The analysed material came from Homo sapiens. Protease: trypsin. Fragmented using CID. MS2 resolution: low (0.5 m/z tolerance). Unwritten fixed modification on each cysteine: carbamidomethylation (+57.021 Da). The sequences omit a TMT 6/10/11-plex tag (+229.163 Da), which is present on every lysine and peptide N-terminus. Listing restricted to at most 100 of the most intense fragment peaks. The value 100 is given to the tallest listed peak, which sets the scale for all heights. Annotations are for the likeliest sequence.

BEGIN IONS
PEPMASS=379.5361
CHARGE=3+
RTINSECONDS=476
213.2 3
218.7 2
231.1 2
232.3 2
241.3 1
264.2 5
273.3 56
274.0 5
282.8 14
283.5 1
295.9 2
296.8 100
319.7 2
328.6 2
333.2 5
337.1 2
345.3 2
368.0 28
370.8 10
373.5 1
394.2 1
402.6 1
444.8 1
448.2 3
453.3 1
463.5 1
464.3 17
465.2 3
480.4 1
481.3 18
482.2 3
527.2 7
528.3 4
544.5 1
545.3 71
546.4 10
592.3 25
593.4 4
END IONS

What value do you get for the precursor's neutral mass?
It comes to 1135.586 Da, via (m/z − 1.00728) × 3.

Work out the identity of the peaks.
y3+	333.2
y4+	448.2
y5+	545.3
y5++	273.3
b2+	464.3
b3+	592.3
b3++	296.8
y5-H2O++	264.2
b2+ M+1	465.2
y5+ M+1	546.4
b3+ M+1	593.4

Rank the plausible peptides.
{"SFQPDTGR": 0.99}

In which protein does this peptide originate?
Pyruvate carboxylase, mitochondrial (PC, P11498), residues 386 to 393.

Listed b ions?
b2 and b3.

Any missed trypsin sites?
Zero.

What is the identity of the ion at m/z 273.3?
The peak at m/z 273.3 is assigned to y5++, which represents the last 5 residues (PDTGR), charge 2+.